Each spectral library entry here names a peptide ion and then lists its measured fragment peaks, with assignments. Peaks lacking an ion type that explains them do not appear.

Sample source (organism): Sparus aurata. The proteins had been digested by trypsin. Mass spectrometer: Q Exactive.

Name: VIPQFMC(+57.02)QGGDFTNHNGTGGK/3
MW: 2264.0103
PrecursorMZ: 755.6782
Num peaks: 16
185.164 100 a2
213.159 25 b2
261.155 29 y3
373.186 58 internal-PQF
419.225 28 y5
533.266 37 y6
631.279 24 y13 2+
670.325 30 y7
684.958 83 y19 3+
775.325 40 y15 2+
784.367 26 y8
840.842 32 y16 2+
885.410 29 y9
914.377 69 y17 2+
1026.932 40 y19 2+
1261.553 37 y13
Reliability: secure, 99%

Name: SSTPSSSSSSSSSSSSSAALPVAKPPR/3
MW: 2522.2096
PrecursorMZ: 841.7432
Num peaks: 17
175.118 11 y1
258.107 17 b3-H2O
369.222 42 y3
382.740 19 y7 2+
750.034 34 y24 3+
764.472 100 y7
783.717 10 y25 3+
877.557 14 y8
901.961 15 y19 2+
945.479 14 y20 2+
948.593 16 y9
988.992 11 y21 2+
1019.635 9 y10
1032.506 20 y22 2+
1076.022 15 y23 2+
1124.553 29 y24 2+
1193.694 9 y12
Reliability: secure, 99%

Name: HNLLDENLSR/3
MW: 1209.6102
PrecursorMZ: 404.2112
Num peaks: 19
84.045 19 E-H2O immonium
86.097 100 L/I immonium
87.055 8 N immonium
88.039 11 D immonium
102.055 20 E immonium
110.071 34 H immonium
158.092 5 y1-NH3
175.118 20 y1
252.108 28 b2
262.150 23 y2
347.181 24 b3-H2O
365.191 33 b3
375.233 13 y3
472.249 6 y4-NH3
478.275 6 b4
489.276 12 y4
593.301 11 b5
601.290 5 y5-NH3
716.314 5 y6-NH3
Reliability: secure, 99%